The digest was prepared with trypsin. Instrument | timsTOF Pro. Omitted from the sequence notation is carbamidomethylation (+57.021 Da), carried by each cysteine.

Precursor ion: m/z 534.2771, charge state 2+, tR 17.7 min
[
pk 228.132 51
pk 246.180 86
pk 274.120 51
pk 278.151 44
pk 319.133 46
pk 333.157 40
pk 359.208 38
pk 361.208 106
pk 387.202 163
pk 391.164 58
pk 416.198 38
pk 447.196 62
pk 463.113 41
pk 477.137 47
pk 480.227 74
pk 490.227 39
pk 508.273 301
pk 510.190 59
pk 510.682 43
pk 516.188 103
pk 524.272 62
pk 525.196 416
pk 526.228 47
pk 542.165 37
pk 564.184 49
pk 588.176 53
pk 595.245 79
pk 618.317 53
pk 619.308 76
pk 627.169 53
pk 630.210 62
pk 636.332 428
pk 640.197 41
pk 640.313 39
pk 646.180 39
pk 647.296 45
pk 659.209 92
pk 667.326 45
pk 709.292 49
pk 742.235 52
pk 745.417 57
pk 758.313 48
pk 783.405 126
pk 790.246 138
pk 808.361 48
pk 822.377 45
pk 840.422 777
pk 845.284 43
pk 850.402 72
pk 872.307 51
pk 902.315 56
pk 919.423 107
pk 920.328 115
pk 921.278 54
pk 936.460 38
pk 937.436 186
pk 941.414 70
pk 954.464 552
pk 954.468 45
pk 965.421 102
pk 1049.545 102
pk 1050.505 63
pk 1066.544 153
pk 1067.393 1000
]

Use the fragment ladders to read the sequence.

Precursor: m/z 534.2771; charge: 2+; neutral mass: 1066.540 Da.

Beginning at water plus a proton (19.018), read the y ions from the C-terminus:
y2 246.180: +227.162 = maybe K + V; order not shown
y3 361.208: +115.028 = D
y4 508.273: +147.065 = F
y5 636.332: +128.059 = Q
y6 783.405: +147.073 = F
y7 840.422: +57.017 = G
y8 954.468: +114.046 = N
Last y -> MH+ (whole peptide): 113.08 = L/I

With a proton (1.007) as the starting point, the b ladder from the N-terminus reads:
b2 228.132: +227.125 = maybe A + R, or L/I + N, or Q + V; order not shown
b? 822.377: +594.245 = a gap that this step does not resolve
How far from the last b ion to MH+ minus water? 227.16 = maybe K + V; order not shown

Together the steps give LNGFQFD{227.162}, with each open stretch written as its mass. Mass does not tell L from I, so L stands for either.

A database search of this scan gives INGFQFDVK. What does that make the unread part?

The gap of 227.162 is VK, calculated 227.163.
Calculated mass 1066.545 Da; observed 1066.540 Da.

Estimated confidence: 99%
Explained peaks: 228.132 b2, 246.180 y2, 333.157 internal GFQ, 361.208 y3, 447.196 internal NGFQ, 490.227 internal QFDV, 508.273 y4, 618.317 y5-H2O, 619.308 y5-NH3, 636.332 y5, 783.405 y6, 822.377 b7, 840.422 y7, 936.460 y8-H2O, 937.436 y8-NH3, 954.468 y8